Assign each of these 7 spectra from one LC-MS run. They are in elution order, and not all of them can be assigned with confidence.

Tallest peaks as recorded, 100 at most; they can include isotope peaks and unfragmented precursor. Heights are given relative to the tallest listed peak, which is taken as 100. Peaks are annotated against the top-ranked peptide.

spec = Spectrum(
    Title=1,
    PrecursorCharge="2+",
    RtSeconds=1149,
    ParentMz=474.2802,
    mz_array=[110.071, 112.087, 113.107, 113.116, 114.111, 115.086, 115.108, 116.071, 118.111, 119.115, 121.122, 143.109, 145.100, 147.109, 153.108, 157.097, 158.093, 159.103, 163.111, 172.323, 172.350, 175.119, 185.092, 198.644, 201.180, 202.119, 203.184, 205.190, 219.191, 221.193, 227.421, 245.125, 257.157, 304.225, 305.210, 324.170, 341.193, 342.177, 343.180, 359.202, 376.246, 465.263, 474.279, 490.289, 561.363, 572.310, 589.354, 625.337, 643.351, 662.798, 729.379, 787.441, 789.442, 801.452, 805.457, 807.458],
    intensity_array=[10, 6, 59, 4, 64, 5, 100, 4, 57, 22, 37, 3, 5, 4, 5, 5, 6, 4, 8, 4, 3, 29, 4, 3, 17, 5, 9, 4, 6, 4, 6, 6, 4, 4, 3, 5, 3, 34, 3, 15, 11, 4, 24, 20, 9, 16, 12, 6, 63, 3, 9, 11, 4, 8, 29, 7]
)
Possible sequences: not identified

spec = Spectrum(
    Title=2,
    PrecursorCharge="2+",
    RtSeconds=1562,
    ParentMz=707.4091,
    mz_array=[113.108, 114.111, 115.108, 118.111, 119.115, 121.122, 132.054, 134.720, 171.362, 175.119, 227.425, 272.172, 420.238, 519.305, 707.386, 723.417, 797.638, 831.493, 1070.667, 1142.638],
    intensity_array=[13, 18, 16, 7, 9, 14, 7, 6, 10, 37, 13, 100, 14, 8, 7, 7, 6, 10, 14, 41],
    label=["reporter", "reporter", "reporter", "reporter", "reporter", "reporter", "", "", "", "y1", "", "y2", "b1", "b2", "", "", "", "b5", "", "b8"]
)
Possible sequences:
1) (+304.21)-DVVGRPVDPR: good
Matched intensity: 80% | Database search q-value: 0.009 | Stretches of unproven order: V3-R5, P6-D8

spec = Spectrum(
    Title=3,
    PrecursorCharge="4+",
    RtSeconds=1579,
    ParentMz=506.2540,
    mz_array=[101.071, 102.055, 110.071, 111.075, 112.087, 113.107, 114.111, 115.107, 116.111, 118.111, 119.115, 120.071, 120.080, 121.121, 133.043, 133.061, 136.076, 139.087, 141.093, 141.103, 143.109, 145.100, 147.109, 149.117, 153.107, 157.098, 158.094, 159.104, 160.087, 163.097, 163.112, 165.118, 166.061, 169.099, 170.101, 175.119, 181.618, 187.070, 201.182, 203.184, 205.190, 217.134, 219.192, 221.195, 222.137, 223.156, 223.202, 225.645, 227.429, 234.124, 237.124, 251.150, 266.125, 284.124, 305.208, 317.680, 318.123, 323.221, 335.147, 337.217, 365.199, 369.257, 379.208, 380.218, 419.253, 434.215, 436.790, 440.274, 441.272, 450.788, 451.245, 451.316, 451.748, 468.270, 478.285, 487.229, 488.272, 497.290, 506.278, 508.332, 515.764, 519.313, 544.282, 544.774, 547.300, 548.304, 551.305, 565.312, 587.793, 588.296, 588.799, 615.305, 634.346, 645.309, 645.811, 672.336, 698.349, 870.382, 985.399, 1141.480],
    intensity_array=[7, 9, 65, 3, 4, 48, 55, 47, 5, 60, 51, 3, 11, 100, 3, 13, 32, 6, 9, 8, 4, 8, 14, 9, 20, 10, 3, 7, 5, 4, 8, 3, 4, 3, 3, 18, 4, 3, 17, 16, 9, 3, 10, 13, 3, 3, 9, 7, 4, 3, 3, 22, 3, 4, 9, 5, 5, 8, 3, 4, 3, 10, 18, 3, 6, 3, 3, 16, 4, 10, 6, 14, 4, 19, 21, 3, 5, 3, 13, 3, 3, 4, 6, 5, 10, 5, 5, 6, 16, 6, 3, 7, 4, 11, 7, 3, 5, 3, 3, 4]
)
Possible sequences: unidentified

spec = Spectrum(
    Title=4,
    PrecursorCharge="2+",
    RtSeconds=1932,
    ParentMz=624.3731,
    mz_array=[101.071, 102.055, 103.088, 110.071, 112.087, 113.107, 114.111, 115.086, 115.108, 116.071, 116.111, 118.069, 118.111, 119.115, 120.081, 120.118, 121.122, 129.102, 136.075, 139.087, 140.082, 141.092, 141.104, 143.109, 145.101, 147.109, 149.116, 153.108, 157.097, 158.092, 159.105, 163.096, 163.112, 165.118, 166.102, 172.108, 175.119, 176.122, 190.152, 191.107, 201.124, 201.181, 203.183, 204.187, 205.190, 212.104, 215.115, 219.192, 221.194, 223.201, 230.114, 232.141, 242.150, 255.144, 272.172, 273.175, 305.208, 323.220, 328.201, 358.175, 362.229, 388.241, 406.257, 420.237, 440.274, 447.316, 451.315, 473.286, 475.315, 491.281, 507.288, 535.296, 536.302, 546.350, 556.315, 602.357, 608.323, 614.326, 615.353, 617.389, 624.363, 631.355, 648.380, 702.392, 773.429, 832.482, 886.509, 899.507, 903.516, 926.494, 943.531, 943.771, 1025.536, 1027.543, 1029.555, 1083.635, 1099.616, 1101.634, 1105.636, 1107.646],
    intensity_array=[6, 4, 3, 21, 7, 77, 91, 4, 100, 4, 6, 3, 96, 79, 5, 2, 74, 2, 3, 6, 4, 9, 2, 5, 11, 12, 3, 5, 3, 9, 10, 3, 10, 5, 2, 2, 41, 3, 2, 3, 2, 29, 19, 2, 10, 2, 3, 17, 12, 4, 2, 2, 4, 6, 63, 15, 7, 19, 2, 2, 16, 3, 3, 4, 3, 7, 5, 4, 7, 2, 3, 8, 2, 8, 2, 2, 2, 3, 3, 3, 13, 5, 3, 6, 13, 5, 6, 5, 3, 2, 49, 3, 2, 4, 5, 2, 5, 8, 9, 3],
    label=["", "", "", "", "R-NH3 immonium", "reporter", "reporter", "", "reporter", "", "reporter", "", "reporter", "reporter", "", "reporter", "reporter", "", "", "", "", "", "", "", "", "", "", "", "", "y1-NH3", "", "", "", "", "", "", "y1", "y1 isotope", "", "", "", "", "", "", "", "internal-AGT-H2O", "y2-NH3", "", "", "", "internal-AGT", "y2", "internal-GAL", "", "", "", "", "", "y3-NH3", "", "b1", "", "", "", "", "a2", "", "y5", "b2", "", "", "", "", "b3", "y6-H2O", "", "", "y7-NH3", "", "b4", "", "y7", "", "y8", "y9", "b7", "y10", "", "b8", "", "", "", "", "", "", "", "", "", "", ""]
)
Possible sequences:
1) (+304.21)-GLAAGTGALGR: firm
Matched intensity: 57% | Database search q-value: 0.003 | Stretches of unproven order: G5-T6

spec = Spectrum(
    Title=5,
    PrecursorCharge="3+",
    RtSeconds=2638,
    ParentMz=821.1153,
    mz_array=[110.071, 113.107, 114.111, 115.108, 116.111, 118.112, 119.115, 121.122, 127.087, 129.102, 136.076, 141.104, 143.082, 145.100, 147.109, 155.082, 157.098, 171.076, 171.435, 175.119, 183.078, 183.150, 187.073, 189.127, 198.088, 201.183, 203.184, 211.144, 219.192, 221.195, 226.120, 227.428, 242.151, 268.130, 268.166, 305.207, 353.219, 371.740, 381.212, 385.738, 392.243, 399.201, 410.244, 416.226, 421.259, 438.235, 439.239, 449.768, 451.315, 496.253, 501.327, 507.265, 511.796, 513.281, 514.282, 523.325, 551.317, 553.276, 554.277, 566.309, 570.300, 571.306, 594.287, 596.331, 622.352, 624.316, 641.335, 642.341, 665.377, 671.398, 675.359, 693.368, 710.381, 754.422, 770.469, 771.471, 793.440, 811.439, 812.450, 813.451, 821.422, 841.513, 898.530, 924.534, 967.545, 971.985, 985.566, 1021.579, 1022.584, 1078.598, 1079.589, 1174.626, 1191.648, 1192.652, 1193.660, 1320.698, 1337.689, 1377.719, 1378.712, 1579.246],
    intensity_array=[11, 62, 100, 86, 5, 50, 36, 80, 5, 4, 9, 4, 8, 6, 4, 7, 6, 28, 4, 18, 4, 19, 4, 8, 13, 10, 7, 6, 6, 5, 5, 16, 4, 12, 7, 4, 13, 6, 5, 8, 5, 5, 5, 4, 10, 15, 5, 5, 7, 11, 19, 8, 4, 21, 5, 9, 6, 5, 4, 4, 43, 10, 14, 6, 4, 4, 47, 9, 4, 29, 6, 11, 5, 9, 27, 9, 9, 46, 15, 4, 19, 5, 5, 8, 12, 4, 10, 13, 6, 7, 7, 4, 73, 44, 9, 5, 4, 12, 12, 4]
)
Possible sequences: no confident match

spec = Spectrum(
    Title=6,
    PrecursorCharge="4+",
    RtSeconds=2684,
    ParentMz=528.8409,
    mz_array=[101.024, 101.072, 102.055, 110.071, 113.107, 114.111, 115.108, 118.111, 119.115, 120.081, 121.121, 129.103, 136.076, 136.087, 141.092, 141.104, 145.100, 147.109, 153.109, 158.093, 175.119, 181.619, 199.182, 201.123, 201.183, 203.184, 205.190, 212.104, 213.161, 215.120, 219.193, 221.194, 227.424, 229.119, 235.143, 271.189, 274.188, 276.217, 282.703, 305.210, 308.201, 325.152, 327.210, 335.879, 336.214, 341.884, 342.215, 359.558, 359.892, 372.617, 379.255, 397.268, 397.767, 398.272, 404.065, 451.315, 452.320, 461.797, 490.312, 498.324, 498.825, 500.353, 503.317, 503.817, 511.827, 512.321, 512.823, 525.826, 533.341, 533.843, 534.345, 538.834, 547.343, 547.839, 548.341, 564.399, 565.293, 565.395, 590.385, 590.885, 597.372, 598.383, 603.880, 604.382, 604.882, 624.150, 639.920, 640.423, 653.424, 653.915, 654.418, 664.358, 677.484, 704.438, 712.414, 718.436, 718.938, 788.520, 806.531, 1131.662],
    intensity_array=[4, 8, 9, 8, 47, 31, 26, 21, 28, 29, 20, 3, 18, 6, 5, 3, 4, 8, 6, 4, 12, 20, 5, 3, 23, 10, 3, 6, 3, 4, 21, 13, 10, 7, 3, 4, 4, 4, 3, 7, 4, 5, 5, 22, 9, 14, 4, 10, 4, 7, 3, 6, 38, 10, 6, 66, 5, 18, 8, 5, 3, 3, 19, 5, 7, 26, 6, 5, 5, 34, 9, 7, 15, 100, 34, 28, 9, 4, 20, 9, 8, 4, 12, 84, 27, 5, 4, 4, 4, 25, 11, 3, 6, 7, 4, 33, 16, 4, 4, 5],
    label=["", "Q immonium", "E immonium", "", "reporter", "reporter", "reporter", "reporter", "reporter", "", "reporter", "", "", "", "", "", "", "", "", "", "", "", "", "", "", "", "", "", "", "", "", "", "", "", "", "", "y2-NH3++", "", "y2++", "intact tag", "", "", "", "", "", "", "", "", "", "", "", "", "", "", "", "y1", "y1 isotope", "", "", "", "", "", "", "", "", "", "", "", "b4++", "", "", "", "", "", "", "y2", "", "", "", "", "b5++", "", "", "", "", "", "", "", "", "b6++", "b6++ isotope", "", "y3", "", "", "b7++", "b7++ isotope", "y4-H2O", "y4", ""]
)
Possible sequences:
1) (+304.21)-QK(+304.21)SIQIELLK(+304.21): good
Matched intensity: 31% | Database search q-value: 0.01 | Stretches of unproven order: Q1-I4

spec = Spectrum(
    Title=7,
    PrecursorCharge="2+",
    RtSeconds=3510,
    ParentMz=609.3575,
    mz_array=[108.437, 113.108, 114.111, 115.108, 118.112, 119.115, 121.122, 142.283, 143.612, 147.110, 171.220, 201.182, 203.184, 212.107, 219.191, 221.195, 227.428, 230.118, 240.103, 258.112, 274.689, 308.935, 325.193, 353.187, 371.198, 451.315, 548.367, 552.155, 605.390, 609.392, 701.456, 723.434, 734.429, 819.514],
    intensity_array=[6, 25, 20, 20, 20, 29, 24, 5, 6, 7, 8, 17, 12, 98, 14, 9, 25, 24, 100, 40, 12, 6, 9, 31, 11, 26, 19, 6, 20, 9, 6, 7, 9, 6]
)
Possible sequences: unknown

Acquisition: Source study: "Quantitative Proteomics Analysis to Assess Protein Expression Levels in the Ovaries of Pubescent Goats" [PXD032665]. The sample material stems from Capra hircus. Proteolytic enzyme: trypsin. Source instrument: Q Exactive HF.